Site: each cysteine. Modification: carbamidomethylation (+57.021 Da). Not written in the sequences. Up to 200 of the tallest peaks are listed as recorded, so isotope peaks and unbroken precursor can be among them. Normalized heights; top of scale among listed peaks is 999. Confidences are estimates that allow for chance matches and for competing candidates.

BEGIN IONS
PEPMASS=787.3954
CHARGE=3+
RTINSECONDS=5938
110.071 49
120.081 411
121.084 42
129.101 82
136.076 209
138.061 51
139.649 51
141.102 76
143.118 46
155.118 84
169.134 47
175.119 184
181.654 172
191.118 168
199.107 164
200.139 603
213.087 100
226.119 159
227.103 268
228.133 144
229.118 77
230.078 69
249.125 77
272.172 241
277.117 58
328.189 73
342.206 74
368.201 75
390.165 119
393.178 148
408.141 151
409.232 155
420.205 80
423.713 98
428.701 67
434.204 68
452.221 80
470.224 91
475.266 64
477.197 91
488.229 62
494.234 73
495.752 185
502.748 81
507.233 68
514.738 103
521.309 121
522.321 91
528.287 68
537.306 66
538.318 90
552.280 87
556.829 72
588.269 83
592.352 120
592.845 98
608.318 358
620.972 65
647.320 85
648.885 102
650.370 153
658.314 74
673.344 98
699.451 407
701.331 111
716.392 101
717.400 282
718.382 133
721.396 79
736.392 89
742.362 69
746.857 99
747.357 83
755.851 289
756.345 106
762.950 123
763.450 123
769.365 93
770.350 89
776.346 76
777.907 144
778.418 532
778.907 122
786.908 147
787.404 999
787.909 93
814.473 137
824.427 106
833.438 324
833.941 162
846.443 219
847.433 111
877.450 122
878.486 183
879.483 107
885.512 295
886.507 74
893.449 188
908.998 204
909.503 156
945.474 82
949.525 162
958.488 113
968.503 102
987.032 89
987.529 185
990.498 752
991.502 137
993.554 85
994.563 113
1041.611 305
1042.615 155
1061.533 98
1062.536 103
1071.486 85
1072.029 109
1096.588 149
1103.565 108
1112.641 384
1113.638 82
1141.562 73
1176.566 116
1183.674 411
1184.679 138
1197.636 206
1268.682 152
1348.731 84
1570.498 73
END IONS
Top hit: AFPEYSPAASAATFADLQIHPR
Confidence: 99%
Precursor mass error: +2.0 ppm
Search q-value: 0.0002
Taxon: Mycobacterium tuberculosis
Neutral mass: 2359.164 Da
Identified fragments: 110.071 = H immonium, 120.081 = F immonium, 121.084 = F immonium M+1, 136.076 = Y immonium, 175.119 = y1, 191.118 = a2, 272.172 = y2, 390.165 = int(PEY), 409.232 = y3, 475.266 = y8++, 477.197 = int(PEYS), 522.321 = y4, 650.370 = y5, 824.427 = y16-H2O++, 833.438 = y16++, 833.941 = y16++ M+1, 878.486 = y7, 879.483 = y7 M+1, 949.525 = y8, 958.488 = y18++, 1062.536 = y20-H2O++, 1096.588 = y9, 1197.636 = y10, 1268.682 = y11
Likely interfering peptide: NLPAGHGLNAQTGVYEDLLAAGVADPVKVTR (4+, m/z 787.42): 228.133 = b2, 699.451 = y6, 885.512 = y8, 1041.611 = y10, 1112.641 = y11, 1183.674 = y12

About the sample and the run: The sample material stems from Mycobacterium tuberculosis H37Rv. The protein sample was treated with trypsin for digestion. Instrument for these spectra: Orbitrap Eclipse.